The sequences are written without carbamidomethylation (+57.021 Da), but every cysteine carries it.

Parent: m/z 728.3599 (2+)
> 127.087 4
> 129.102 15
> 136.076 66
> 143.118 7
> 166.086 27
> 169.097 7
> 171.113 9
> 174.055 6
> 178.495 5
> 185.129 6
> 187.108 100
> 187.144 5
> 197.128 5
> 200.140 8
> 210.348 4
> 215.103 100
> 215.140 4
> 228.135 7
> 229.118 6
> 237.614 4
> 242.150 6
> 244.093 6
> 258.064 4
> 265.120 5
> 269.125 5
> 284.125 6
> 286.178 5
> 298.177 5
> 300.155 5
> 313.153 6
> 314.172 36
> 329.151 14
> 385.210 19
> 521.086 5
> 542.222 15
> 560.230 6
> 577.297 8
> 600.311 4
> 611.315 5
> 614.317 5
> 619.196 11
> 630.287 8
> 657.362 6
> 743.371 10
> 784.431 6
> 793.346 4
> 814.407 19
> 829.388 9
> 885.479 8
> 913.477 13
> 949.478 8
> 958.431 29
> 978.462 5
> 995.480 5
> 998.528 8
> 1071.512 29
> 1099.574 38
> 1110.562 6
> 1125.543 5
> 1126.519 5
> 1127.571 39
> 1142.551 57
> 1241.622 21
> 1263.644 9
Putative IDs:
1. DVVAIERTNEYF | 99%
Molecular formula: C65H98N16O22
Monoisotopic mass: 1454.7042 Da
Bonds covered: 8 of 11
Protein: Small ribosomal subunit protein eS4 (rps-4, Q9N3X2)
Protein's organism: Caenorhabditis elegans
Precursor neutral mass: 1454.705 Da
Cleavage: one end was not made by the enzyme
Fragment annotation: 166.086 y1; 329.151 y2; 829.388 y6; 958.431 y7; 1071.512 y8; 1142.551 y9; 1241.622 y10; 215.103 b2; 314.172 b3; 385.210 b4; 998.528 b9; 1127.571 b10; 187.108 a2; 286.178 a3; 1099.574 a10; 143.118 int. VA-CO; 171.113 int. VA; 185.129 int. AI; 244.093 int. NE; 136.076 imm(Y)

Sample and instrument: Source organism: Caenorhabditis elegans. Sample details: strain: syp-4::ha(ie29); gfp::cosa-1(meIs8); genotype: HA-tagged SYP-4, GFP-tagged COSA-1; material: meiotic nuclei from germline; time: young adult (48 hours after L1); medium: peptone-enriched nematode growth medium with E. coli OP50; treatment: bait: anti-HA antibody (SYP-4::HA); extract: anti-HA immunoprecipitation, in-gel digestion. Protease for the digest: chymotrypsin.